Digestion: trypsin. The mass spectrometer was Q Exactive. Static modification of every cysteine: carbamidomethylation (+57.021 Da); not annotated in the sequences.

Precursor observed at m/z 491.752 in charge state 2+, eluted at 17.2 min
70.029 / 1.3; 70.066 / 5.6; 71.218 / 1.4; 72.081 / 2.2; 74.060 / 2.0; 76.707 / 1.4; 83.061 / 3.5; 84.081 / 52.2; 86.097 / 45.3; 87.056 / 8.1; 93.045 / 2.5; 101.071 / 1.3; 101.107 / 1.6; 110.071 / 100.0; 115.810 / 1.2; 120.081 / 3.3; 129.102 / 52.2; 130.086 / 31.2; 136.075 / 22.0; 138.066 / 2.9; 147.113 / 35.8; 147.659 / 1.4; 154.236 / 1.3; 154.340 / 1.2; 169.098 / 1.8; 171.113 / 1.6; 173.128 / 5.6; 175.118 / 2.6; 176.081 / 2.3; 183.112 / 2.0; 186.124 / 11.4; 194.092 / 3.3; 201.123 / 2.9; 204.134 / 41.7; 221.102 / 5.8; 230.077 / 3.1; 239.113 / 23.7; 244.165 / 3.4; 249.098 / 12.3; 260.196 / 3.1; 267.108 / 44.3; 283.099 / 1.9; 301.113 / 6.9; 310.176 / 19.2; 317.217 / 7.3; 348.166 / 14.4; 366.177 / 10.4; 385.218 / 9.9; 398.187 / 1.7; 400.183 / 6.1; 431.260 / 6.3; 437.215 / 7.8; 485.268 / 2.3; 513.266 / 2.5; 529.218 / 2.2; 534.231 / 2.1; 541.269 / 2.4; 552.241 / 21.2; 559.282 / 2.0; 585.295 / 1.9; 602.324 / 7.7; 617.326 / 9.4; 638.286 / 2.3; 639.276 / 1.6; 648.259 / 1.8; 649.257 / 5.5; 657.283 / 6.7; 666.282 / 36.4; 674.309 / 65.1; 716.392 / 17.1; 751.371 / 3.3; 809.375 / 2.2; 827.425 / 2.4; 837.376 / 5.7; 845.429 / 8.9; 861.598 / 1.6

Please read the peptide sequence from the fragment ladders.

Precursor at m/z 491.752 and 2+, hence neutral mass 981.489 Da.

Starting from water plus a proton (19.018), the y series reads from the C-terminus:
y1 147.113: +128.095 = K
y2 204.134: +57.021 = G
y3 317.217: +113.083 = L/I
y4 431.260: +114.043 = N
y ion 617.326: +186.066 = possibly W, or A + D, or E + G (order not shown)
y ion 716.392: +99.066 = V
y ion 845.429: +129.037 = E
How far from the last y ion to MH+? 137.07 = H

With a proton (1.007) as the starting point, the b ladder from the N-terminus reads:
b2 267.108: +266.101 = possibly E + H (order not shown)
b3 366.177: +99.069 = V
b4 437.215: +71.038 = A
b5 552.241: +115.026 = D
b6 666.282: +114.041 = N
Gap from the last b ion to MH+ - H2O: 298.20 = an open gap

The matched sequence, HEVADNIGK, has a theoretical mass of 981.488 Da. The steps do not tell L from I, so the letters chosen there are not shown by the ladders.

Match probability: 0.99
Identified fragments: y1 147.113, y2 204.134, y3 317.217, y4 431.260, y6 617.326, y7 716.392, y8 845.429, b2 267.108, b3 366.177, b4 437.215, b5 552.241, b6 666.282, y1-H2O 129.102, y1-NH3 130.086, y2-H2O 186.124, y8-H2O 827.425, b2-H2O 249.098, b3-H2O 348.166, b5-H2O 534.231, b6-NH3 649.257, a2 239.113, a6 638.286, internal VA 171.113, internal DN 230.077, internal ADN 301.113, internal VADN 400.183, imm(V) 72.081, imm(K-NH3) 84.081, imm(L/I) 86.097, imm(N) 87.056, imm(K) 101.107, imm(H) 110.071